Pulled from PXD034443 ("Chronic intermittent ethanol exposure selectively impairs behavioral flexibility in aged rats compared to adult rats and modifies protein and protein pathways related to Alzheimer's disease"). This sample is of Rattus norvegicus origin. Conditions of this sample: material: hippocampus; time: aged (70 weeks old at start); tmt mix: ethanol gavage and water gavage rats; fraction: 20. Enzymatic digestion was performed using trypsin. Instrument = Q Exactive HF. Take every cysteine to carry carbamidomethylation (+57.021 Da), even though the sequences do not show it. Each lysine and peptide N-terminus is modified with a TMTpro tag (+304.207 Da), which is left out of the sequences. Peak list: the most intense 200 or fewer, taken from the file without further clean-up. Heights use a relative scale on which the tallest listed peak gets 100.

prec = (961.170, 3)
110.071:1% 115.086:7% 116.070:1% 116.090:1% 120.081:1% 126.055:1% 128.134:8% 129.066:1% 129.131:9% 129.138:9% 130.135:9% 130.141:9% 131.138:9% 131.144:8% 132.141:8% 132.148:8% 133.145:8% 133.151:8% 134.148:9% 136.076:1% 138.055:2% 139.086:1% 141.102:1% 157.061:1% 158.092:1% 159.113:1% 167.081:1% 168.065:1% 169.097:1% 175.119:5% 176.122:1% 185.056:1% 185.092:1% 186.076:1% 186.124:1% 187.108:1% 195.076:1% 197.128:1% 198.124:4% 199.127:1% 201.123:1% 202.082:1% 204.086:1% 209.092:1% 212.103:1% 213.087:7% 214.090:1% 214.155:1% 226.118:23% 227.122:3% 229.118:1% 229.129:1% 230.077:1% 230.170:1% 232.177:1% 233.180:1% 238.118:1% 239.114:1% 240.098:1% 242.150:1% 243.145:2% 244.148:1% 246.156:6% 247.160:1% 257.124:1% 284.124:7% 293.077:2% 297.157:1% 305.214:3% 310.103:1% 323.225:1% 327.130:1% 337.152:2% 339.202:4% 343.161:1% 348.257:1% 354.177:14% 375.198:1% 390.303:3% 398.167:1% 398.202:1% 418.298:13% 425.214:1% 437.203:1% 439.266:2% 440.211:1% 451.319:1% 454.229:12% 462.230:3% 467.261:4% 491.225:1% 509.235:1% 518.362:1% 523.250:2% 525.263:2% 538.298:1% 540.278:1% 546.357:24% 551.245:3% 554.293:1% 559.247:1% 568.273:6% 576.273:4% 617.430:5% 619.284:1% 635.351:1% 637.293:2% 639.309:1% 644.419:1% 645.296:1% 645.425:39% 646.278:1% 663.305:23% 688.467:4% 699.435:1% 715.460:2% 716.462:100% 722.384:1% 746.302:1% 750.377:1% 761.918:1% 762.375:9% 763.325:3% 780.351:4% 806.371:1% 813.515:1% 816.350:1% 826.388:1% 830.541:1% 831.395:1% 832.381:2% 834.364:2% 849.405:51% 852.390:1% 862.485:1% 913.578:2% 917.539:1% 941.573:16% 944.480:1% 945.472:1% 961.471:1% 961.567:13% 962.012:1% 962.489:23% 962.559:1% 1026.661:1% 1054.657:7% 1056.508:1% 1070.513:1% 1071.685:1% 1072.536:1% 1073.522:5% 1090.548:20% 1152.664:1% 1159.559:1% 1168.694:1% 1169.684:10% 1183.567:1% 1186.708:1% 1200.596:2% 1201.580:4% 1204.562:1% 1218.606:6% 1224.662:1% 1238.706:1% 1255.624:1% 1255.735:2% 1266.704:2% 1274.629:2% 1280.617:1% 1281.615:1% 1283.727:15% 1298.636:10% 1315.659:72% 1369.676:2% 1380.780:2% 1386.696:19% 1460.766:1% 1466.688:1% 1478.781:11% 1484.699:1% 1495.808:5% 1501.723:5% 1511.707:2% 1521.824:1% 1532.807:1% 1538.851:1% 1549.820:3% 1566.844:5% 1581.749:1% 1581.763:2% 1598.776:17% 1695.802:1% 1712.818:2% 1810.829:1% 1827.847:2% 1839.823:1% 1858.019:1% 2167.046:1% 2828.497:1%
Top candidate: IQVAPQLDNPDAPQQISVSNSEAR
Reliability: 99%
Calculated monoisotopic mass: 2880.4902 Da; Intensity explained: 86%; Bonds covered: 22 of 23; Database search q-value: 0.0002; Order not shown by the fragments: Q15-I16
Peak identities: 175.119 = y1+ | 246.156 = y2+ | 375.198 = y3+ | 462.230 = y4+ | 576.273 = y5+ | 663.305 = y6+ | 762.375 = y7+ | 849.405 = y8+ | 1090.548 = y10+ | 1218.606 = y11+ | 1315.659 = y12+ | 1386.696 = y13+ | 1501.723 = y14+ | 1598.776 = y15+ | 1712.818 = y16+ | 1827.847 = y17+ | 418.298 = b1+ | 546.357 = b2+ | 645.425 = b3+ | 716.462 = b4+ | 813.515 = b5+ | 941.573 = b6+ | 1054.657 = b7+ | 1169.684 = b8+ | 1283.727 = b9+ | 1380.780 = b10+ | 1495.808 = b11+ | 1566.844 = b12+ | 158.092 = y1-NH3+ | 229.129 = y2-NH3+ | 559.247 = y5-NH3+ | 645.296 = y6-H2O+ | 646.278 = y6-NH3+ | 831.395 = y8-H2O+ | 832.381 = y8-NH3+ | 944.480 = y9-H2O+ | 1072.536 = y10-H2O+ | 1073.522 = y10-NH3+ | 1200.596 = y11-H2O+ | 1201.580 = y11-NH3+ | 1298.636 = y12-NH3+ | 1369.676 = y13-NH3+ | 1484.699 = y14-NH3+ | 1581.763 = y15-NH3+ | 1695.802 = y16-NH3+ | 1810.829 = y17-NH3+ | 699.435 = b4-NH3+ | 1152.664 = b8-NH3+ | 1266.704 = b9-NH3+ | 1478.781 = b11-NH3+ | 1549.820 = b12-NH3+ | 390.303 = a1+ | 518.362 = a2+ | 617.430 = a3+ | 688.467 = a4+ | 913.578 = a6+ | 1026.661 = a7+ | 1255.735 = a9+ | 1538.851 = a12+ | 141.102 = internal AP-CO | 159.113 = internal SV-CO | 169.097 = internal AP | 185.092 = internal PD-CO | 187.108 = internal SV | 198.124 = internal PQ-CO | 201.123 = internal IS | 202.082 = internal SN | 212.103 = internal NP | 213.087 = internal PD | 214.155 = internal QL-CO | 226.118 = internal PQ | 229.118 = internal LD | 230.077 = internal DN | 242.150 = internal QL | 257.124 = internal QQ | 284.124 = internal PDA | 297.157 = internal APQ | 327.130 = internal DNP | 339.202 = internal PQL | 343.161 = internal LDN | 354.177 = internal PQQ | 398.167 = internal NPDA | 425.214 = internal APQQ | 440.211 = internal LDNP | 454.229 = internal PQLD | 467.261 = internal PQQI | 509.235 = internal PDAPQ | 554.293 = internal PQQIS | 568.273 = internal PQLDN | 637.293 = internal PDAPQQ | 305.214 = tag ion | 128.134 = reporter | 129.131 = reporter | 129.138 = reporter | 130.135 = reporter | 130.141 = reporter | 131.138 = reporter | 131.144 = reporter | 132.141 = reporter | 132.148 = reporter | 133.145 = reporter | 133.151 = reporter | 134.148 = reporter | 176.122 = y1+ iso1 | 199.127 = internal PQ-CO iso1 | 214.090 = internal PD iso1 | 227.122 = internal PQ iso1 | 247.160 = y2+ iso1